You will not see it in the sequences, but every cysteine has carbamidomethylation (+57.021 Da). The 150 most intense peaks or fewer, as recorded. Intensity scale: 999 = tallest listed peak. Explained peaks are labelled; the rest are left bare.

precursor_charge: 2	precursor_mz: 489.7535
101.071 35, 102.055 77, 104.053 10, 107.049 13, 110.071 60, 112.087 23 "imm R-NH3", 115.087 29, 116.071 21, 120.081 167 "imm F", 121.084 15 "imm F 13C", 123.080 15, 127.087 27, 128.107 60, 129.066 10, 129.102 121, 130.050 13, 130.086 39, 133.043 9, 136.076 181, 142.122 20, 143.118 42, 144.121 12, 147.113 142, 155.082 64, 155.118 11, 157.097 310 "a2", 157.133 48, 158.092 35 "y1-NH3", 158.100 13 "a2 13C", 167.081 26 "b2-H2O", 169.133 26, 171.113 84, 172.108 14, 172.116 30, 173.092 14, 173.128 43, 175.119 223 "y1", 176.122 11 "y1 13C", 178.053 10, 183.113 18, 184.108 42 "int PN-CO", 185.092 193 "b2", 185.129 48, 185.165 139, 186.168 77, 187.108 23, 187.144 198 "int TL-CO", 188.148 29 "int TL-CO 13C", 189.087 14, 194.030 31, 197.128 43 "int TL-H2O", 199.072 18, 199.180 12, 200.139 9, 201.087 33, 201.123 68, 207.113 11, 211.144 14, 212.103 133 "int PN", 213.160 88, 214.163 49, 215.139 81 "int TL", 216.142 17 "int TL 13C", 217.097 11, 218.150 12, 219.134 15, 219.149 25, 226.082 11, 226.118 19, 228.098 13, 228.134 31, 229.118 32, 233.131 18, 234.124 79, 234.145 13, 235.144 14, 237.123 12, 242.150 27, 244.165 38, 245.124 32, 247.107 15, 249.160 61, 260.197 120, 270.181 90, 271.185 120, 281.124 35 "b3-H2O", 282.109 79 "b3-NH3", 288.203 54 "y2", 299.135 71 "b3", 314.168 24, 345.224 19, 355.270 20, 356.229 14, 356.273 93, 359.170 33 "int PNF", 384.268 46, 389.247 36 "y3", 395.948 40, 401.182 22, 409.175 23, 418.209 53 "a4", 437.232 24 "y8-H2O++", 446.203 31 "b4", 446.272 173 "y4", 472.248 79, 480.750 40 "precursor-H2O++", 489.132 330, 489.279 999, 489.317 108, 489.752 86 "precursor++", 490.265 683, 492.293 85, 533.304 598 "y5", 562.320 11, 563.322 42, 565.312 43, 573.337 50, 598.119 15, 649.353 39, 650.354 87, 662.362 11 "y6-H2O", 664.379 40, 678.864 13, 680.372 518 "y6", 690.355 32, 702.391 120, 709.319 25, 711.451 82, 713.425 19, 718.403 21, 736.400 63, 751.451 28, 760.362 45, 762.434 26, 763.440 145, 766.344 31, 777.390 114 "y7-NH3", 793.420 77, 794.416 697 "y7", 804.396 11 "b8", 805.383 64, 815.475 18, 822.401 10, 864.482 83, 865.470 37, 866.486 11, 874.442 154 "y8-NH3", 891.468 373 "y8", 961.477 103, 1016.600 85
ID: SPNFSGTLR [99%]
Modifications: none
Calculated mass: 977.4930 Da
Precursor mass error: -0.6 ppm
Share of listed intensity explained: 41%
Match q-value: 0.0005
Neutral mass: 977.492 Da

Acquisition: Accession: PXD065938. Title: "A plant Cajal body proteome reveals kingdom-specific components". Taxon: Nicotiana benthamiana. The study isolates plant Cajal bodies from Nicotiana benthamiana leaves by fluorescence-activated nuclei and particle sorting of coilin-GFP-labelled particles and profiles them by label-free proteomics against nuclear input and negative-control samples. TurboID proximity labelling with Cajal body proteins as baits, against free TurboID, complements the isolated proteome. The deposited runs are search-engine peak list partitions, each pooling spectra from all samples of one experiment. Recorded for this sample: material: leaf nuclear fractions and isolated Cajal bodies; extract: fluorescence-activated sorted nuclei and particles, crosslink reversed; method: label-free, Orbitrap Exploris 480, top20 HCD; pooled peak list. For digestion, trypsin was used. Note that fragments of known charge are reported as if singly charged.